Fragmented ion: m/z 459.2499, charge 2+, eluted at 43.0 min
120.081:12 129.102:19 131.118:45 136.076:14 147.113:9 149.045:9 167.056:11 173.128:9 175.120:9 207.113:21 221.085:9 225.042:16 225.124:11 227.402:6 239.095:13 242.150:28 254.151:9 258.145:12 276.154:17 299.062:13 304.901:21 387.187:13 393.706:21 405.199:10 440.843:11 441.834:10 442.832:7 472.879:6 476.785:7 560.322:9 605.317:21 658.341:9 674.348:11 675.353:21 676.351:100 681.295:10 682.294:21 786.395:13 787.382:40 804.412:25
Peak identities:
147.113 y1 +K
276.154 y2 +E
405.199 y3 +E
605.317 y5 +SL
676.351 y6 +A
804.412 y7 +Q
242.150 b2 +IQ
129.102 y1-H2O
258.145 y2-H2O
387.187 y3-H2O
658.341 y6-H2O
786.395 y7-H2O
787.382 y7-NH3
393.706 y7-H2O²⁺
225.124 b2-NH3
Candidate: IQASLEEK
Estimated probability: 99%
Modified residues: none | Chemical formula: C39H68N10O15 | Mass error: -1.4 ppm | Share of listed intensity explained: 51% | Bonds covered: 6 of 7 | Protein's organism: Streptococcus pneumoniae | Precursor neutral mass: 916.485 Da | Stretches of unproven order: S4-L5

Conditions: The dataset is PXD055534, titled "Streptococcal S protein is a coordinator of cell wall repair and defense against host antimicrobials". The sample comes from Streptococcus pneumoniae D39. Experimental condition: strain: D39; material: cell lysate; medium: C+Y medium; time: exponential phase (OD600 0.2); extract: GFP-Trap pull-down. Cleaved with trypsin. Data acquired on Orbitrap Exploris 480.